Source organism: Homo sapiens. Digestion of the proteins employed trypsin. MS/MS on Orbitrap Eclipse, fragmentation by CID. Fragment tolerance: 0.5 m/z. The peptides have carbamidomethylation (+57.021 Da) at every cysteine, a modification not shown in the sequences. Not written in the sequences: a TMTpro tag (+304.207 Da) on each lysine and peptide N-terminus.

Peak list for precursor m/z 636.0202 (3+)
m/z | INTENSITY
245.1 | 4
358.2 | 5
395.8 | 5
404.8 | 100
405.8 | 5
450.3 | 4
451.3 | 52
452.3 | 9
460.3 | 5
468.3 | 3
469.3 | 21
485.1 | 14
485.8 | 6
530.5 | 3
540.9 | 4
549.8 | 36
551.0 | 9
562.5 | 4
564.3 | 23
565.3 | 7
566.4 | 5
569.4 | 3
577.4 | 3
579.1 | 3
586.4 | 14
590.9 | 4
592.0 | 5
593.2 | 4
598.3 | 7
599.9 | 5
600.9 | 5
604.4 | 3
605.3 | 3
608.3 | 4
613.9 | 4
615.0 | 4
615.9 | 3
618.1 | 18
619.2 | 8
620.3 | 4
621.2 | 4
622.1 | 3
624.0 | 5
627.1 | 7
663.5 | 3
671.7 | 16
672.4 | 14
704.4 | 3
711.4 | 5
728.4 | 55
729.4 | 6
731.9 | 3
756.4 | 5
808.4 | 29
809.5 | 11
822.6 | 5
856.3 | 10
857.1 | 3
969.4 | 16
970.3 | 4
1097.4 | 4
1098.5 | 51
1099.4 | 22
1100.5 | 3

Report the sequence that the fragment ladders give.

The 3+ precursor ion, m/z 636.0202, has neutral mass 1905.039 Da.

y series, read from the C-terminus, beginning at water plus a proton (19.018):
y1 451.3: +432.3 = K(+304.21)
y2 564.3: +113.0 = L/I
y3 711.4: +147.1 = F
y4 808.4: +97.0 = P
Subtracting the last y ion from MH+: 1097.6 = an open gap

From the N-terminus, the b series, with one proton (1.007) as its origin:
b1 468.3: +467.3 = Y with the terminal +304.21
b ion 856.3: +388.0 = an open gap
b ion 969.4: +113.1 = L/I
b ion 1098.5: +129.1 = E

What the steps support is Y(388.0 Da)LEPFLK; they leave the rest open. L = Leu or Ile.

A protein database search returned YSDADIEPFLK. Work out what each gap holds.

388.0: SDAD, 388.123 by calculation
Calculated mass 1905.038 Da; observed 1905.039 Da.

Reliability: almost certain
Fragment ions: y4++ (404.8), b10++ (728.4), y1+ (451.3), b7+ (1098.5), b7++ (549.8), y4+ (808.4), y2+ (564.3), b7+ isotope (1099.4), y5++ (469.3), b9++ (671.7), b6+ (969.4), b6++ (485.1), y4+ isotope (809.5), b5+ (856.3), y1+ isotope (452.3), y2+ isotope (565.3), b8++ (598.3), y3+ (711.4), b6+ isotope (970.3), b5+ isotope (857.1), b1+ (468.3)